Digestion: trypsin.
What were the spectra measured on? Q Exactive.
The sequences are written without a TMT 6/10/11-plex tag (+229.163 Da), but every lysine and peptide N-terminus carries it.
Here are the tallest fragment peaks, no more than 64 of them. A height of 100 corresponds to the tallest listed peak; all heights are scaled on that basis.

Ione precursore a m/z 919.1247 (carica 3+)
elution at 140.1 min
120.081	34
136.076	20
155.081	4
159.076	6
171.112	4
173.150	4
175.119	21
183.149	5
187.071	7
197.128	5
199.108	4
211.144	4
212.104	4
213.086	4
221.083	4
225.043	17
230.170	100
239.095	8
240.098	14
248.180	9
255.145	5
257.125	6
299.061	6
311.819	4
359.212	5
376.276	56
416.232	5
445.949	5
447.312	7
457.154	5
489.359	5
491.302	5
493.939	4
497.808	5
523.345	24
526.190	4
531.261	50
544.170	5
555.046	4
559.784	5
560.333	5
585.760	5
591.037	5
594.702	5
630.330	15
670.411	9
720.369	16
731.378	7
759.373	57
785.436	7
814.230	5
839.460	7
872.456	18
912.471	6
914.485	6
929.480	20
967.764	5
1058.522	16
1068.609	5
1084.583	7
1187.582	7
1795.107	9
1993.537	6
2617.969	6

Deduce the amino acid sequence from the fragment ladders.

Neutral mass 2754.352 Da (precursor m/z 919.1247, 3+).

The y ladder begins at 19.018 (water plus a proton) and is read from the C-terminus:
y1 376.276: +357.258 = K(+229.16)
y2 523.345: +147.069 = F
y3 670.411: +147.066 = F
y4 785.436: +115.025 = D
y5 914.485: +129.049 = E
y7 1084.583: +170.098 = possibly A + V, or G + L/I
Subtract the last y ion from the whole peptide (MH+): 1670.78 = a gap (residues unknown)

Starting from a proton (1.007), the b series reads from the N-terminus:
b1 359.212: +358.205 = E with the terminal +229.16
b2 416.232: +57.020 = G
b3 531.261: +115.029 = D
b4 630.330: +99.069 = V
b5 759.373: +129.043 = E
b6 872.456: +113.083 = L/I
b7 929.480: +57.024 = G
b8 1058.522: +129.042 = E

Joining the ladders at b 1058.522 and y 1084.583: 613.26 = a gap (residues unknown)

So far the sequence reads EGDVELGE[gap 613.26][gap 170.098]EDFFK, with masses in place of the unread parts. Any L could be I.

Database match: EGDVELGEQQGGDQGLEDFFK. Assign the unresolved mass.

613.26 = QQGGDQ (calculated 613.246)
170.098 = GL (calculated 170.106)
Its calculated mass is 2754.339 Da, and the precursor gives 2754.352.

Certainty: 0.99
What each peak is:
mz,ion
120.08,Imm-F
159.08,internal GE-CO
171.11,internal LG
187.07,internal GE
230.17,cleaved tag
257.13,internal QQ
359.21,b(1)
376.28,y(1)
416.23,b(2)
523.35,y(2)
531.26,b(3)
630.33,b(4)
670.41,y(3)
731.38,a(5)
759.37,b(5)
785.44,y(4)
872.46,b(6)
914.49,y(5)
929.48,b(7)
1058.52,b(8)
1084.58,y(7)